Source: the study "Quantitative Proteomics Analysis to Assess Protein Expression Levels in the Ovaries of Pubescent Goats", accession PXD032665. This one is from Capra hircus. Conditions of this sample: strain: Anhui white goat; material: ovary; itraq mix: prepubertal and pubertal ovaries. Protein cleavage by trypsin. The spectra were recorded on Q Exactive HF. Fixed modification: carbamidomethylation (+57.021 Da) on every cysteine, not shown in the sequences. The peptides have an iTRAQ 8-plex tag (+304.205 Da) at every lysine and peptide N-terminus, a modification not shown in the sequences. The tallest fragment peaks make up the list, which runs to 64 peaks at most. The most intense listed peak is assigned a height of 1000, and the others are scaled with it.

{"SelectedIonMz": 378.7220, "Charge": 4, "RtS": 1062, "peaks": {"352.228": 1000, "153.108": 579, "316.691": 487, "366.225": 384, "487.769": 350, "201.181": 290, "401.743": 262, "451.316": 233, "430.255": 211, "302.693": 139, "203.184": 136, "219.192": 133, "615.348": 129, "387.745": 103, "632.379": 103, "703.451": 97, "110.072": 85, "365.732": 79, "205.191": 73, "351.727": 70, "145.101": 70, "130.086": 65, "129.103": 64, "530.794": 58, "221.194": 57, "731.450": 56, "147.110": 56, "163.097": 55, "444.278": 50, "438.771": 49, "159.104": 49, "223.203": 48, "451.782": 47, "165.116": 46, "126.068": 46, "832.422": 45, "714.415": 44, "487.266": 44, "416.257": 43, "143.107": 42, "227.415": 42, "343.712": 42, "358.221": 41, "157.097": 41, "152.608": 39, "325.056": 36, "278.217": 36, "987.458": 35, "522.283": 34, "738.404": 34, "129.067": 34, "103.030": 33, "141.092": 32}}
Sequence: RGNVAGDSK (almost certain, 99%)
PTMs: only the fixed ones
Elemental formula: C49[13C]14H110N20[15N]2O20
Calculated mass: 1510.8677 Da
Bonds covered: 6 of 8
Precursor neutral mass: 1510.859 Da
Identified fragments: 451.316: y1; 632.379: b3; 316.691: b3++; 731.450: b4; 366.225: b4++; 401.743: b5++; 430.255: b6++; 487.769: b7++; 615.348: b3-NH3; 714.415: b4-NH3; 522.283: b8-H2O++; 703.451: a4